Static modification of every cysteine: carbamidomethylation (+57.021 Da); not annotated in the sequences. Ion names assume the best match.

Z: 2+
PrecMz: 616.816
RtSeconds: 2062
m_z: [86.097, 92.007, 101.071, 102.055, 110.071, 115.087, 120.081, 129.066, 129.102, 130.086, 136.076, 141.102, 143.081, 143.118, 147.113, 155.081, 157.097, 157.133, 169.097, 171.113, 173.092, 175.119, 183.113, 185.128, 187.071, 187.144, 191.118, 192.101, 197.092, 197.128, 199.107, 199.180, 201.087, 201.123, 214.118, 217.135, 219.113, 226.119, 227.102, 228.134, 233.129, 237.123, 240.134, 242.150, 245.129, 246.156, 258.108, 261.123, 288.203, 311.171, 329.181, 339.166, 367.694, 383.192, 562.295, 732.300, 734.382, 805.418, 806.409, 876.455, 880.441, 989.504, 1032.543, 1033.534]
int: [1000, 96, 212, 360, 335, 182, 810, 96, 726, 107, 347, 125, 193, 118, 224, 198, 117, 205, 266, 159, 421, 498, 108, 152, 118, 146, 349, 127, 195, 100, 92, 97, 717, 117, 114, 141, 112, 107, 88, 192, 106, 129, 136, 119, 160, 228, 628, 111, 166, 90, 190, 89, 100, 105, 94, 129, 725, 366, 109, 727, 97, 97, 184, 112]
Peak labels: 175.12 -> y1 | 246.16 -> y2 | 734.38 -> y6 | 367.69 -> y6(2+) | 805.42 -> y7 | 876.46 -> y8 | 1032.54 -> y10 | 201.09 -> b2 | 258.11 -> b3 | 339.17 -> b4-18 | 173.09 -> a2 | 228.13 -> int GVA | 240.13 -> int AAP | 242.15 -> int VAA | 102.06 -> Imm-E | 136.08 -> Imm-Y
Likeliest peptide: AEGVAAPYVEAR
ID confidence: 0.99
Molecular formula: C54H85N15O18; Calculated mass: 1231.6197 Da; Bonds covered: 7 of 11; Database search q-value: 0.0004; Taxon: Phaeocystis antarctica; Measured neutral mass: 1231.617 Da; Residues whose order the peaks leave open: A1-E2, P7-E10

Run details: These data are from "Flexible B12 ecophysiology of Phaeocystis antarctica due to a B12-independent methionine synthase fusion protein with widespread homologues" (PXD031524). Source species: Phaeocystis antarctica. Proteolytic enzyme: trypsin. The measurements were made on Q Exactive.